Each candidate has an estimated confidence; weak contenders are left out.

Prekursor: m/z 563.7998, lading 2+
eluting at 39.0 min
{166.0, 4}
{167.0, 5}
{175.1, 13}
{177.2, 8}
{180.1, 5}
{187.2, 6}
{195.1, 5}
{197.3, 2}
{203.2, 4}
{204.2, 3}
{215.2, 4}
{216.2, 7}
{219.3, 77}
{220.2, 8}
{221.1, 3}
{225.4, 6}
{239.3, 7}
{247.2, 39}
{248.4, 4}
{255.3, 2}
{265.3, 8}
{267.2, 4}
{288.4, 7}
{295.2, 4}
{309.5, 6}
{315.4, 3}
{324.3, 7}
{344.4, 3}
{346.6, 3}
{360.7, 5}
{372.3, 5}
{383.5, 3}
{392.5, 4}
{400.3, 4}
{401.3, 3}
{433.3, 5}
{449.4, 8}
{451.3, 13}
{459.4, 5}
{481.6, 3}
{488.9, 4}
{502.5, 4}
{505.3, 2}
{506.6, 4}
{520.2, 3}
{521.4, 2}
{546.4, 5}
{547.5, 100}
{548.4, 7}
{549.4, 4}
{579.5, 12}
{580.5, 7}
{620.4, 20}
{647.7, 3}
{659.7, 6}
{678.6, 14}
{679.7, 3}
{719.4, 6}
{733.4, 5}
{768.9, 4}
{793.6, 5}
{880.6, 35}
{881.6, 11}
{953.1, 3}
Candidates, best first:
1) FVSDVQYLR [0.99]
Modifications: none | Formula: C52H79N13O15 | Mass error: +2.8 ppm | Bond coverage: 7 of 8 | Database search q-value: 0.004 | Protein's organism: Mus musculus | Residues the ladder does not order: F1-V2
Matched peaks: 175.1 (y1), 219.3 (a2), 247.2 (b2), 288.4 (y2), 449.4 (b4), 451.3 (y3), 548.4 (b5), 579.5 (y4), 678.6 (y5), 679.7 (y5 isotope), 793.6 (y6), 880.6 (y7), 881.6 (y7 isotope)

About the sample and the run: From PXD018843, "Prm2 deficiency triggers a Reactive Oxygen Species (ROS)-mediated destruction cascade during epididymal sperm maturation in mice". The material is from Mus musculus. The proteins were cleaved with trypsin. Instrument: LTQ Orbitrap Elite (fragmentation by CID). Fragment m/z values are accurate only to about 0.5.